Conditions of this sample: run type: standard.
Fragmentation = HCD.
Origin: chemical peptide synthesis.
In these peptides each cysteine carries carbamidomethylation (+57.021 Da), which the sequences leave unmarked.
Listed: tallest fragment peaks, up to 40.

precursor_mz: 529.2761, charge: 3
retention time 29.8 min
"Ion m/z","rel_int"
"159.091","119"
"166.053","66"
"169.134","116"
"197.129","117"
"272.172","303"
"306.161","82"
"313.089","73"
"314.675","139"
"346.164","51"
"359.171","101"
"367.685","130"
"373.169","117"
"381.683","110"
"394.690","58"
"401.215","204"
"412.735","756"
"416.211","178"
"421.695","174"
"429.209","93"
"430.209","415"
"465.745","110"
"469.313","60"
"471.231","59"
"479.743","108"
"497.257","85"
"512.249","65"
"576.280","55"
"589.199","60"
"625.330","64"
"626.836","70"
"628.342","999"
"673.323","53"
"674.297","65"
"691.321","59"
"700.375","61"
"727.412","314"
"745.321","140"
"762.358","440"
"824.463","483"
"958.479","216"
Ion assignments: [(159.09, "imm(W)"), (169.13, "internal PV-CO"), (197.13, "internal PV"), (272.17, "y2"), (306.16, "a2"), (314.68, "y5²⁺"), (346.16, "b5²⁺"), (373.17, "b6-NH3²⁺"), (381.68, "b6²⁺"), (401.22, "y3"), (412.74, "y7²⁺"), (421.70, "b7-NH3²⁺"), (429.21, "internal KNDA"), (430.21, "b7²⁺"), (471.23, "b8-NH3²⁺"), (479.74, "b8²⁺"), (497.26, "y9-NH3²⁺"), (512.25, "y4-NH3"), (626.84, "y11²⁺"), (628.34, "y5"), (674.30, "b5-NH3"), (691.32, "b5"), (700.38, "y12²⁺"), (727.41, "y6"), (762.36, "b6"), (824.46, "y7"), (958.48, "b8")]
Proposed sequence: WFKNDAPVVQEPR
Estimated confidence: 99%
Modifications: none
Monoisotopic mass: 1584.8049 Da
Measured neutral mass: 1584.806 Da
Order taken from the database: K3-D5, V9-Q10, P12-R13